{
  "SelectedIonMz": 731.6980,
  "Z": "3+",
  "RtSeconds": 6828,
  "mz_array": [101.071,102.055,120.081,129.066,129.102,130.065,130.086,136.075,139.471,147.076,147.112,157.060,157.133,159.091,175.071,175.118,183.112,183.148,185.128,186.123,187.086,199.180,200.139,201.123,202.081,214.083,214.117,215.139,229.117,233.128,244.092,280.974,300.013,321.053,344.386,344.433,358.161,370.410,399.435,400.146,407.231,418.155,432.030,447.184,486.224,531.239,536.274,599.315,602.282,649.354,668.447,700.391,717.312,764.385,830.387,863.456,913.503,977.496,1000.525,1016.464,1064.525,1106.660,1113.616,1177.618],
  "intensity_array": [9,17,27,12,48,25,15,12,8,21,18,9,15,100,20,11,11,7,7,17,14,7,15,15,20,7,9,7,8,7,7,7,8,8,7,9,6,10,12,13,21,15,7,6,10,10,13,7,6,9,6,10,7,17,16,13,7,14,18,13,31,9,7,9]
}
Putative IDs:
- SSGGEIADLWLSNVDLELM[Oxidation]K (0.99)
Mods: oxidation on M19; Molecular formula: C95H153N23O34S; Monoisotopic mass: 2192.0671 Da; Cleavages seen: 15 of 19; Precursor neutral mass: 2192.072 Da
Interpreted peaks: y1 (147.112); y3 (407.231); y4 (536.274); y5 (649.354); y6 (764.385); y7 (863.456); y8 (977.496); y9 (1064.525); y10 (1177.618); b2 (175.071); b5 (418.155); b6 (531.239); b7 (602.282); b8 (717.312); b9 (830.387); b10 (1016.464); y1-H2O (129.102); y1-NH3 (130.086); y6-CH4SO (700.391); y8-CH4SO (913.503); y9-CH4SO (1000.525); y10-CH4SO (1113.616); b2-H2O (157.060); b3-H2O (214.083); b5-H2O (400.146); a2 (147.076); IA-CO internal (157.133); LS-H2O internal (183.112); IA internal (185.128); NV-CO internal (186.123); LS internal (201.123); SN internal (202.081); NV internal (214.117); DL internal (229.117); GGE internal (244.092); DLE internal (358.161); Imm-E (102.055); Imm-W (159.091)

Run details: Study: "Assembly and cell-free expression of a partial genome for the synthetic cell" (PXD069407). PURE reactions (37 °C, 16 h) digested overnight with trypsin in ammonium bicarbonate; nano-LC C18 (50 cm, 105 min gradient) on Q Exactive Plus, data-dependent top-10 HCD. Conditions of this sample: material: cell-free expression reaction (PURE system); time: 16 h at 37 °C; extract: tryptic digest. enzyme=trypsin.